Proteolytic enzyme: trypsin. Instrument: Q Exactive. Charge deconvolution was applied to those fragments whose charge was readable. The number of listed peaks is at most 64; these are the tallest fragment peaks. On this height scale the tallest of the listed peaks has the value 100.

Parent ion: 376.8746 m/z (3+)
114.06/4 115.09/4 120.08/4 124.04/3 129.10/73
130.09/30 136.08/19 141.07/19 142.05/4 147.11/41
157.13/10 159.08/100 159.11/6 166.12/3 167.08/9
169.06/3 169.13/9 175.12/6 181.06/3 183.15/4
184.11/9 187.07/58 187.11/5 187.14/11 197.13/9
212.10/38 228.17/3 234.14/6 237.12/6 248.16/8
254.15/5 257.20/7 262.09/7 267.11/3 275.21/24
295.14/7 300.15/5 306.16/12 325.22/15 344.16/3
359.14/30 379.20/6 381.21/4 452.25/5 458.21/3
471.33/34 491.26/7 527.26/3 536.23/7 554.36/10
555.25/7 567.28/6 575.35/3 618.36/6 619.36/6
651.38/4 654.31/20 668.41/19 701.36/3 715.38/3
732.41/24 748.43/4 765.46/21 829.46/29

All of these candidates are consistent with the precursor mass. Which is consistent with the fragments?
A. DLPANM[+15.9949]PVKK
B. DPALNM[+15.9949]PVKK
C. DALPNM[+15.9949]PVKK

Answer C: DALPNM[+15.9949]PVKK.

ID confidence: 0.99
Annotation: y1-H2O+ (129.10); y1-NH3+ (130.09); y1+ (147.11); a2+ (159.08); b2-H2O+ (169.06); internal PV-CO (169.13); internal PN-CO (184.11); b2+ (187.07); internal PV (197.13); internal PN (212.10); internal VK (228.17); y2-H2O+ (257.20); internal NM[+15.9949] (262.09); y2+ (275.21); b3+ (300.15); internal PVK (325.22); internal M[+15.9949]PV (344.16); internal PNM[+15.9949] (359.14); b4-H2O+ (379.20); internal NM[+15.9949]PV (458.21); y4+ (471.33); y5-CH4SO+ (554.36); y5+ (618.36); y6-CH4SO+ (668.41); y6-NH3+ (715.38); y6+ (732.41); y7-CH4SO+ (765.46); y7+ (829.46)